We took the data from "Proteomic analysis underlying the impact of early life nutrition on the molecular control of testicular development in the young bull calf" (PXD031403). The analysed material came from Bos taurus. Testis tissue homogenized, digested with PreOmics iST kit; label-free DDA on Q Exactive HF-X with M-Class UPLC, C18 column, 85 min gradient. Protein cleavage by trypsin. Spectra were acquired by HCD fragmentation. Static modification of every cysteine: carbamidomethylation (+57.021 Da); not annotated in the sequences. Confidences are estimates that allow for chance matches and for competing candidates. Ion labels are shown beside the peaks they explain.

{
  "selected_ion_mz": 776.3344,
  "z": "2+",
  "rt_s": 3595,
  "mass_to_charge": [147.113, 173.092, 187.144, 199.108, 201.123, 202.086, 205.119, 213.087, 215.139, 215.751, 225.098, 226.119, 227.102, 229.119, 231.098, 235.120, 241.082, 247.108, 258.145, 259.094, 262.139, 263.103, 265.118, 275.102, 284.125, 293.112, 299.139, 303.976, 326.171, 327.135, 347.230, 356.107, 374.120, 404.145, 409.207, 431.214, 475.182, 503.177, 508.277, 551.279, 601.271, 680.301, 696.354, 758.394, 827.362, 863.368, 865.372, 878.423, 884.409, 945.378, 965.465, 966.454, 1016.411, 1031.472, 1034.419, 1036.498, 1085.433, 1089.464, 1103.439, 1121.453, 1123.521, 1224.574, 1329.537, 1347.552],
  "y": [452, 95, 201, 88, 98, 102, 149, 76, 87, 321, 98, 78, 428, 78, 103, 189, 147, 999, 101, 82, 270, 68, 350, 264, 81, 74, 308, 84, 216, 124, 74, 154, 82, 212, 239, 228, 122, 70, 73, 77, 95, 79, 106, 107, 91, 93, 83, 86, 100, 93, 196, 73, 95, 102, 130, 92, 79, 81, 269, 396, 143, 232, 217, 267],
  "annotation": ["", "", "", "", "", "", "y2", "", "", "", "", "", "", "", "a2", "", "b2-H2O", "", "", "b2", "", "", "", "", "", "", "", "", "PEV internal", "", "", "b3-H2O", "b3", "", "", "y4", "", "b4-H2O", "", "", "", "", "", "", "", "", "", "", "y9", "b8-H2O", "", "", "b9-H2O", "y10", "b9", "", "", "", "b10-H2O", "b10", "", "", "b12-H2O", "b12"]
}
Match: EEDFFASHASPEVS (prob. 0.99)
Modified residues: none | Molecular formula: C68H94N16O26 | Calculated mass: 1550.6525 Da | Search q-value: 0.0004 | Precursor neutral mass: 1550.654 Da | Specificity: one end was not made by the enzyme | Stretches of unproven order: A6-A9, P11-E12, V13-S14